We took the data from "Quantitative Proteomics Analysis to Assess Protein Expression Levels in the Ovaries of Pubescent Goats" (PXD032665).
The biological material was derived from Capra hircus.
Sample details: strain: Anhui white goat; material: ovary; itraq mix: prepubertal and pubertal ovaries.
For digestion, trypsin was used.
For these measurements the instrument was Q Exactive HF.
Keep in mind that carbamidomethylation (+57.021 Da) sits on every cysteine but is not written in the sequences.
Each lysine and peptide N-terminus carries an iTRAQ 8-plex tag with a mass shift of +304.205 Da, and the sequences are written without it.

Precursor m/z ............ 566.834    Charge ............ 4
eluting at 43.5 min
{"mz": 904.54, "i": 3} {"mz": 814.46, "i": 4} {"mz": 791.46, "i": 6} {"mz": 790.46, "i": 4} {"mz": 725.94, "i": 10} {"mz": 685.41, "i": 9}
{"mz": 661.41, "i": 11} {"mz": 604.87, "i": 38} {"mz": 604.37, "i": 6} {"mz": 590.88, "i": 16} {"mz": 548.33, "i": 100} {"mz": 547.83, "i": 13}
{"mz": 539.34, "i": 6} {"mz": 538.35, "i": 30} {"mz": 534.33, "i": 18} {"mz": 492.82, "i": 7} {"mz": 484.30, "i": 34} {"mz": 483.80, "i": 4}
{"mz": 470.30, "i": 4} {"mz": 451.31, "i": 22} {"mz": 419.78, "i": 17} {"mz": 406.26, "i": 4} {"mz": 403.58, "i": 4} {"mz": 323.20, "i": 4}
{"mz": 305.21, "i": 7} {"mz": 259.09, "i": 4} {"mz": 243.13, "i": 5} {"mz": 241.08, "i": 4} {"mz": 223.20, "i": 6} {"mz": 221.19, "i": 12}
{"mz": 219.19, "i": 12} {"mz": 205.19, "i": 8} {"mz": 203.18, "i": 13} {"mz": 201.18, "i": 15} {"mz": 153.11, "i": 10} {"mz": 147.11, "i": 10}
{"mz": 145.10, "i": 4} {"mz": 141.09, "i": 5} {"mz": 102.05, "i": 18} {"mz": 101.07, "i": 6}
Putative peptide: TKEQILEEFSK
Confidence in the match: confident, 99%
Also possible: -
Formula: C81[13C]21H170N23[15N]3O30 | Theoretical neutral mass: 2263.3192 Da | Order taken from the database: none
Assigned peaks:
{"mz": 904.54, "i": 3}[unknown] {"mz": 814.46, "i": 4}[y4] {"mz": 791.46, "i": 6}[unknown] {"mz": 790.46, "i": 4}[b8^2] {"mz": 725.94, "i": 10}[b7^2] {"mz": 685.41, "i": 9}[y3]
{"mz": 661.41, "i": 11}[b6^2] {"mz": 604.87, "i": 38}[b5^2] {"mz": 604.37, "i": 6}[unknown] {"mz": 590.88, "i": 16}[unknown] {"mz": 548.33, "i": 100}[b4^2] {"mz": 547.83, "i": 13}[unknown]
{"mz": 539.34, "i": 6}[unknown] {"mz": 538.35, "i": 30}[y2] {"mz": 534.33, "i": 18}[unknown] {"mz": 492.82, "i": 7}[unknown] {"mz": 484.30, "i": 34}[b3^2] {"mz": 483.80, "i": 4}[unknown]
{"mz": 470.30, "i": 4}[unknown] {"mz": 451.31, "i": 22}[y1] {"mz": 419.78, "i": 17}[b2^2] {"mz": 406.26, "i": 4}[b1] {"mz": 403.58, "i": 4}[unknown] {"mz": 323.20, "i": 4}[unknown]
{"mz": 305.21, "i": 7}[tag ion] {"mz": 259.09, "i": 4}[internal-EE] {"mz": 243.13, "i": 5}[internal-LE] {"mz": 241.08, "i": 4}[internal-EE-18] {"mz": 223.20, "i": 6}[unknown] {"mz": 221.19, "i": 12}[unknown]
{"mz": 219.19, "i": 12}[unknown] {"mz": 205.19, "i": 8}[unknown] {"mz": 203.18, "i": 13}[unknown] {"mz": 201.18, "i": 15}[unknown] {"mz": 153.11, "i": 10}[unknown] {"mz": 147.11, "i": 10}[unknown]
{"mz": 145.10, "i": 4}[unknown] {"mz": 141.09, "i": 5}[unknown] {"mz": 102.05, "i": 18}[immonium E] {"mz": 101.07, "i": 6}[immonium Q]